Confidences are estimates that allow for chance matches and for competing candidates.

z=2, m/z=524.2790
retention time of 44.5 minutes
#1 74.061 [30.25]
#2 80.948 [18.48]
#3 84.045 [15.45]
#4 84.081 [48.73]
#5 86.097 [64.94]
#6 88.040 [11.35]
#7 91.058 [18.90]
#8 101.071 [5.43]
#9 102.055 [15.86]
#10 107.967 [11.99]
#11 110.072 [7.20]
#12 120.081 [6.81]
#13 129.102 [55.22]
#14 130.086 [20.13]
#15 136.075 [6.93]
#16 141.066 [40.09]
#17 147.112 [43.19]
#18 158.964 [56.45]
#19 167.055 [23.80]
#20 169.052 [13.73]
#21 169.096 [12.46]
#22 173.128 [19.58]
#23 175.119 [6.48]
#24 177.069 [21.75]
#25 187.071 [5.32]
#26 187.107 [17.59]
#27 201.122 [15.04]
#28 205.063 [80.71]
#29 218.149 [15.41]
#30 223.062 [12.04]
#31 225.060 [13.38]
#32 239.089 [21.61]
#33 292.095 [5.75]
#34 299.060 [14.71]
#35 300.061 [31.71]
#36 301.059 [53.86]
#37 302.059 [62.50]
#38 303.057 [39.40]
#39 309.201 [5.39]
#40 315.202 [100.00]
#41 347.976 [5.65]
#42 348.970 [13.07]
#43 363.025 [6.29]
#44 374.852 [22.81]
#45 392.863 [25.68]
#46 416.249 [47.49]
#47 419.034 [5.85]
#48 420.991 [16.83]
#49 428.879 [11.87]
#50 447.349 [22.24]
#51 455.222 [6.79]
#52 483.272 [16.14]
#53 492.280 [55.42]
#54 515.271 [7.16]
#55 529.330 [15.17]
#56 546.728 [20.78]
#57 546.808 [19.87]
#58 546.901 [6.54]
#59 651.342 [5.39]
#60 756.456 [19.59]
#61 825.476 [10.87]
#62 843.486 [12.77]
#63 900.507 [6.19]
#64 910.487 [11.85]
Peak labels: 147.112 -> y1 +K; 218.149 -> y2 +A; 315.202 -> y3 +P; 416.249 -> y4 +T; 529.330 -> y5 +I; 756.456 -> y8 +GGL; 843.486 -> y9 +S; 900.507 -> y10 +G; 205.063 -> b2 +M[Oxidation]G; 292.095 -> b3 +S; 129.102 -> y1-H2O; 130.086 -> y1-NH3; 201.122 -> y2-NH3; 825.476 -> y9-H2O; 141.066 -> b2-CH4SO; 455.222 -> b6-CH4SO; 177.069 -> a2; 492.280 -> precursor-CH4SO(2+); 515.271 -> precursor-H2O(2+); 74.061 -> Imm-T; 84.081 -> Imm-K-NH3; 86.097 -> Imm-L/I
Proposed peptide: M[Oxidation]GSGGLITPAK
How sure: 0.99
Also possible: -
Chemical formula: C44H78N12O15S
Bond coverage: 8 of 10
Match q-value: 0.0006
Organism: Arabidopsis thaliana
Order taken from the database: G4-L6

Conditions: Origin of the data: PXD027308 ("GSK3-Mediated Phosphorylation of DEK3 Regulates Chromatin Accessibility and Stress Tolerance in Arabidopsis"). The sample originates from Arabidopsis thaliana. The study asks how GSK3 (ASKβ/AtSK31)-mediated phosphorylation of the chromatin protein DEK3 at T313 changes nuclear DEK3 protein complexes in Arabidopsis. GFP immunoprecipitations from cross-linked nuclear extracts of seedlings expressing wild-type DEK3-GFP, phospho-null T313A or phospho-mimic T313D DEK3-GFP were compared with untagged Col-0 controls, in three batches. Digestion: trypsin. The instrument was Q Exactive, and the fragmentation method was HCD.